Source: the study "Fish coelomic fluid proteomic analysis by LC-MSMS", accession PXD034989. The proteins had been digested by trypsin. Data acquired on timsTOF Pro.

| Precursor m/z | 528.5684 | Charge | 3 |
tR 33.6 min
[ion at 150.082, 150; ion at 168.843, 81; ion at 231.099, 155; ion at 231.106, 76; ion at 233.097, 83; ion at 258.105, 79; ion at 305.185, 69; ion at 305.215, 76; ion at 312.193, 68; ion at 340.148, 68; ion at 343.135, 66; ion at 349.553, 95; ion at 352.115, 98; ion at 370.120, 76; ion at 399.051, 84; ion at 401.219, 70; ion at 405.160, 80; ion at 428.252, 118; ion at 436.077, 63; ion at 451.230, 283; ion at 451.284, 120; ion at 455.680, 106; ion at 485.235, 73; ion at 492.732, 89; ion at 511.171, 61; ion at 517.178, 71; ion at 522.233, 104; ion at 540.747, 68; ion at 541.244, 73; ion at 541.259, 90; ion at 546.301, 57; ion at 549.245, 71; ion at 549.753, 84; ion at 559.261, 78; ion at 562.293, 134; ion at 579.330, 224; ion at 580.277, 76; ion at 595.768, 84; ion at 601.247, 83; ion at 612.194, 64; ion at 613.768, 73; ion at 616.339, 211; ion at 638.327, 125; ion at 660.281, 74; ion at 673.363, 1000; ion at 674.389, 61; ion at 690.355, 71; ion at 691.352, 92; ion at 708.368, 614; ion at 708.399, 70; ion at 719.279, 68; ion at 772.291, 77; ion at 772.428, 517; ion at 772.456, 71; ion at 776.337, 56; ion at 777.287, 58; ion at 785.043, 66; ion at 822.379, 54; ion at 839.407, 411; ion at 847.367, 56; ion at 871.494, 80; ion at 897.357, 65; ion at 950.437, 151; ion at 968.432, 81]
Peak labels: 708.368 y5, 839.407 y6, 579.330 y4, 950.437 y7-H2O, 562.293 y4-NH3, 691.352 y5-NH3, 968.432 y7, 541.244 y8-NH3 2+ 13C, 613.768 y9 2+, 517.178 internal EEEE, 549.245 y8 2+, 690.355 y5-H2O, 340.148 b3-H2O, 540.747 y8-NH3 2+, 822.379 y6-NH3
Possible peptides:
1) EVEEEEMEEFRK [99%]
Modified residues: none; Molecular formula: C66H102N16O27S; Calculated mass: 1582.6821 Da; Error: +0.8 ppm; Share of listed intensity explained: 28%; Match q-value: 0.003; Measured neutral mass: 1582.683 Da; Residues whose order the peaks leave open: E1-E3, E9-K12
Looks chimeric with: ADVVGAEALGR, charge 2, m/z 529.28; its peaks: 616.339 y6, 673.363 y7, 772.428 y8, 871.494 y9